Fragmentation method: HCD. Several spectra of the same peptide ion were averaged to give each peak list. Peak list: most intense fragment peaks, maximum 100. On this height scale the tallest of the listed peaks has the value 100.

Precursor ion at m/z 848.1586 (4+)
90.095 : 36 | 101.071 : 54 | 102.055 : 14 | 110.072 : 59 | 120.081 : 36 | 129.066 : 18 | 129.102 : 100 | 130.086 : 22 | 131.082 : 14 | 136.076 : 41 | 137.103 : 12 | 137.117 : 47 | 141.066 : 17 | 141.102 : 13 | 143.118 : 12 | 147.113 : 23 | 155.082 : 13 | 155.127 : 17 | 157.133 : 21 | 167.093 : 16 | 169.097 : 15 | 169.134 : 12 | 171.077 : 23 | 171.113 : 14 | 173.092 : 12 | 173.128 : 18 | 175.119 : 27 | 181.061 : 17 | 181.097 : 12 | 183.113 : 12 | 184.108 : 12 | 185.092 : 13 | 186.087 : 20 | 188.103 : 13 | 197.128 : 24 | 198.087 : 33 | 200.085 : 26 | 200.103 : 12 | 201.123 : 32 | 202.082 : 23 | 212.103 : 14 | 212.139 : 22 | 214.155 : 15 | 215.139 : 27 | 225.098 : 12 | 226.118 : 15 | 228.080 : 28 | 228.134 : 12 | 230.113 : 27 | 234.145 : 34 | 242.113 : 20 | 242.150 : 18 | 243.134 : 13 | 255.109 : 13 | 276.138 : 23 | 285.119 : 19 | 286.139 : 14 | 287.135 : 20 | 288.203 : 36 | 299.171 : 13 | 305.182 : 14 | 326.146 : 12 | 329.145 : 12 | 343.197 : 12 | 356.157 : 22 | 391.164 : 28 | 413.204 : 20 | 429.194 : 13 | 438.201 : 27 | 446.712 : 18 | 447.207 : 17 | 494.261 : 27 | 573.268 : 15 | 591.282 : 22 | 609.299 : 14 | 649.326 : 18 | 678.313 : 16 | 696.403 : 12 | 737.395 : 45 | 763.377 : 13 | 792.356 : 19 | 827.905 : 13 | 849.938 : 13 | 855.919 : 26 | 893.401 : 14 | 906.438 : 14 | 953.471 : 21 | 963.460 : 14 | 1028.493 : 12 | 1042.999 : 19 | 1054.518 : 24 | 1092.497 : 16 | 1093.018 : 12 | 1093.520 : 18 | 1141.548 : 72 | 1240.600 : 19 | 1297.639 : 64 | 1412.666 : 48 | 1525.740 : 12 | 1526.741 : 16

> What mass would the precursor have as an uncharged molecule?
From (m/z − 1.00728) × 4 we get 3388.605 Da.

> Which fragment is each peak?
147.113 y1+, 234.145 y2+, 494.261 y4+, 737.395 y6+, 953.471 y8+, 1054.518 y9+, 1141.548 y10+, 1297.639 y12+, 649.326 y12++, 1412.666 y13+, 1525.740 y14+, 763.377 y14++, 855.919 y17++, 906.438 y18++, 963.460 y19++, 1093.018 y22++, 276.138 b2+, 391.164 b3+, 591.282 b5+, 678.313 b6+, 792.356 b7+, 893.401 b8+, 447.207 b8++, 1092.497 b10+, 129.102 y1-H2O+, 130.086 y1-NH3+, 212.139 b2-CH4SO+, 573.268 b5-H2O+, 287.135 b5-H2O++, 438.201 b8-H2O++, 1028.493 b10-CH4SO+, 186.087 int. GGA, 242.150 int. GAI, 286.139 int. IDG, 299.171 int. GGAI, 343.197 int. ALTG, 101.071 imm(Q), 136.076 imm(Y), 1093.520 y22++ isotope, 1526.741 y14+ isotope

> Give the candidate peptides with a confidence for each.
M(+15.99)KDLSSNTQALTGTNTGGAIDGVSTTDRSPYSK - very high, 99%

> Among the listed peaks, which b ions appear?
b2, b3, b5, b6, b7, b8 and b10.

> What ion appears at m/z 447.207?
m/z 447.207 is assigned as b8++, that is, the first 8 residues (MKDLSSNT), charge 2+.